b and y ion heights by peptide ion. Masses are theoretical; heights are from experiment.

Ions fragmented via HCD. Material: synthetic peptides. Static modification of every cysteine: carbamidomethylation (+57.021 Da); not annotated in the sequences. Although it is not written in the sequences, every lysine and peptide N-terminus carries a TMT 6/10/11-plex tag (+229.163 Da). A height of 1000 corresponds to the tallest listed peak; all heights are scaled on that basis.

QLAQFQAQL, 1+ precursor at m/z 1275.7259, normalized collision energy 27
358.2288: 300 b1
459.2562: 20 y4
471.3128: 350 b2
542.3500: 490 b3
606.3246: 20 y5
670.4086: 870 b4
734.3832: 40 y6
805.4203: 30 y7
817.4769: 830 b5
918.5043: 50 y8
945.5355: 1000 b6
1016.5726: 930 b7
1144.6312: 930 b8

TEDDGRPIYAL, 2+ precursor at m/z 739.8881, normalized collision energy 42
132.1019: 130 y1
203.1390: 180 y2
331.2179: 340 b1
366.2024: 100 y3
452.2221: 250 b6^2
460.2605: 370 b2
500.7485: 50 b7^2
557.2905: 70 b8^2
575.2874: 750 b3
576.3392: 110 y5
638.8222: 70 b9^2
674.3408: 40 b10^2
690.3144: 970 b4
732.4403: 40 y6
747.3358: 310 b5
789.4617: 1000 y7
903.4370: 30 b6
904.4887: 360 y8
1019.5156: 80 y9
1148.5582: 60 y10

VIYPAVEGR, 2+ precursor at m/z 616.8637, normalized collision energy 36
175.1190: 320 y1
232.1404: 1000 y2
329.2386: 960 b1
361.1830: 50 y3
442.3227: 790 b2
460.2514: 40 y4
531.2885: 50 y5
605.3860: 960 b3
628.3413: 650 y6
702.4388: 40 b4
773.4759: 680 b5
791.4046: 490 y7
872.5443: 280 b6
904.4887: 950 y8
1001.5869: 290 b7
1058.6084: 80 b8

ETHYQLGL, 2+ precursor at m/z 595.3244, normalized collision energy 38
132.1019: 30 y1
189.1234: 90 y2
302.2074: 30 y3
359.2128: 80 b1
380.6950: 440 b4^2
416.2216: 20 y7^2
444.7243: 1000 b5^2
460.2605: 220 b2
501.2663: 60 b6^2
529.7770: 40 b7^2
597.3194: 880 b3
760.3827: 260 b4
888.4413: 40 b5

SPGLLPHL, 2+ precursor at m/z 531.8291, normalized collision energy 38
269.1608: 350 y2
317.2022: 230 b1
366.2136: 410 y3
466.2818: 50 b7^2
471.2765: 180 b3
479.2976: 20 y4
584.3605: 1000 b4
697.4446: 980 b5
746.4559: 20 y7
794.4974: 20 b6

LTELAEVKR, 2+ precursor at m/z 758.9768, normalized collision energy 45
175.1190: 970 y1
343.2543: 830 b1
444.3019: 420 b2
532.3768: 150 y2
573.3445: 1000 b3
631.4453: 320 y3
671.9210: 40 b8^2
686.4286: 580 b4
757.4657: 510 b5
760.4879: 80 y4
831.5250: 180 y5
886.5083: 680 b6
944.6090: 260 y6
985.5767: 170 b7
1073.6516: 130 y7
1174.6993: 300 y8

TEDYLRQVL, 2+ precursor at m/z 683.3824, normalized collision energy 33
132.1019: 50 y1
231.1703: 90 y2
331.2179: 120 b1
359.2289: 40 y3
460.2605: 140 b2
504.2716: 560 b6^2
515.3300: 50 y4
568.3009: 280 b7^2
575.2874: 1000 b3
617.8351: 410 b8^2
628.4141: 30 y5
738.3508: 360 b4
791.4774: 670 y6
851.4348: 220 b5
906.5043: 100 y7
1007.5359: 20 b6
1035.5470: 60 y8

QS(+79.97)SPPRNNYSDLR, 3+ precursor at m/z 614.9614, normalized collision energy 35
175.1190: 120 y1
288.2030: 1000 y2
358.2288: 50 b1
490.2620: 20 y4
567.7861: 10 y9^2
595.7795: 10 b8^2
616.3126: 110 y10^2
653.3253: 10 y5
659.8286: 70 y11^2
767.3682: 20 y6
778.3406: 120 b11^2
881.4112: 20 y7

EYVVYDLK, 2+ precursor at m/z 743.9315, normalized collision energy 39
359.2128: 930 b1
376.2757: 320 y1
489.3598: 560 y2
522.2761: 1000 b2
604.3867: 130 y3
621.3445: 670 b3
720.4130: 270 b4
767.4501: 180 y4
866.5185: 110 y5
883.4763: 50 b5
965.5869: 40 y6
998.5032: 220 b6
1111.5873: 20 b7
1128.6503: 30 y7

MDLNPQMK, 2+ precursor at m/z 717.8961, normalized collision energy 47
361.2107: 210 b1
376.2757: 230 y1
476.2376: 1000 b2
507.3162: 140 y2
589.3217: 120 b3
635.3748: 30 y3
703.3646: 150 b4
732.4276: 120 y4
800.4174: 10 b5